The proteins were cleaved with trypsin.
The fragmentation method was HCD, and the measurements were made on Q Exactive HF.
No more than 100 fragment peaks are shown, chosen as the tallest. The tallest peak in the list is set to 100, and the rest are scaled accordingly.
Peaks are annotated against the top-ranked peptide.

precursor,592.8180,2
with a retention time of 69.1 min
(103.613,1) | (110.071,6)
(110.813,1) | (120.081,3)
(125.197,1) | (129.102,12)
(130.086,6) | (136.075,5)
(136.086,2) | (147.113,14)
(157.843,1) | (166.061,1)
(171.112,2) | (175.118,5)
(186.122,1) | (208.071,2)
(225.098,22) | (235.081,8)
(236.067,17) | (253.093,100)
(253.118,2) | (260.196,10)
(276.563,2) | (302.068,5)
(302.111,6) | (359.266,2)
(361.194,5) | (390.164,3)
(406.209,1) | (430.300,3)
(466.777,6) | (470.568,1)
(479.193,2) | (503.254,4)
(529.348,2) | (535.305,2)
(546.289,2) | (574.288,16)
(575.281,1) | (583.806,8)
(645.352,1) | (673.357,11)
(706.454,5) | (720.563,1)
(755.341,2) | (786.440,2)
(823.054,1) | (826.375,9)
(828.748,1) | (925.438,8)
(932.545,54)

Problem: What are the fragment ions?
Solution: y1 (147.113) | y2 (260.196) | y3 (359.266) | y4 (430.300) | y6 (706.454) | y8 (932.545) | y8^2 (466.777) | y9^2 (535.305) | b2 (253.093) | b4 (479.193) | b6 (755.341) | b7 (826.375) | b8 (925.438) | y1-H2O (129.102) | y1-NH3 (130.086) | b2-H2O (235.081) | a2 (225.098) | precursor-H2O^2 (583.806) | int AV (171.112) | int PEY (390.164) | int PEYL (503.254) | int PEYLA (574.288) | int PEYLAV (673.357) | imm(H) (110.071) | imm(Y) (136.075)

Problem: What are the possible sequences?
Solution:
1. DHPEYLAVLK (99%)